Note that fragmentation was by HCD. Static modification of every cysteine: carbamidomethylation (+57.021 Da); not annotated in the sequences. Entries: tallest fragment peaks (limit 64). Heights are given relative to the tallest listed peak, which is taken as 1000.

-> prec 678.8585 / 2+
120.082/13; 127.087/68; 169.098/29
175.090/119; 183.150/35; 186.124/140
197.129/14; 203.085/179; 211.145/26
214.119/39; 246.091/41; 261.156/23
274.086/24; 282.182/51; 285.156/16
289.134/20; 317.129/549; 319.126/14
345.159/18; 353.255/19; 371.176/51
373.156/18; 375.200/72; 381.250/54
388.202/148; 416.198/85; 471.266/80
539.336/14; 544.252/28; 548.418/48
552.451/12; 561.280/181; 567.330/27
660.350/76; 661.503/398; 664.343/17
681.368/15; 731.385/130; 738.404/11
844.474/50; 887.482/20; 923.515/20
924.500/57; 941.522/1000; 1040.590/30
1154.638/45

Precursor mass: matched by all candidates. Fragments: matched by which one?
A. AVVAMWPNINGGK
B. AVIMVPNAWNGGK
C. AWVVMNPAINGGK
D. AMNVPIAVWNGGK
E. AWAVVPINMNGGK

Final answer: D, AMNVPIAVWNGGK. Matched ions (b and y): 2 for A, 3 for B, 2 for C, 13 for D and 2 for E.

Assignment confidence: 0.99
Assigned peaks: 941.522 = y9, 317.129 = b3, 561.280 = y5, 203.085 = b2, 388.202 = a4, 186.124 = y2-H2O, 731.385 = y7, 175.090 = a2, 416.198 = b4, 471.266 = y9²⁺, 660.350 = y6, 375.200 = y4, 924.500 = y9-NH3, 381.250 = internal VPIA, 282.182 = internal PIA, 844.474 = y8, 1154.638 = y11, 246.091 = internal MN, 214.119 = internal NV, 183.150 = internal PI-CO, 1040.590 = y10, 544.252 = y5-NH3, 567.330 = internal PIAVW, 211.145 = internal PI, 261.156 = y3, 289.134 = a3, 345.159 = internal MNV, 197.129 = internal VP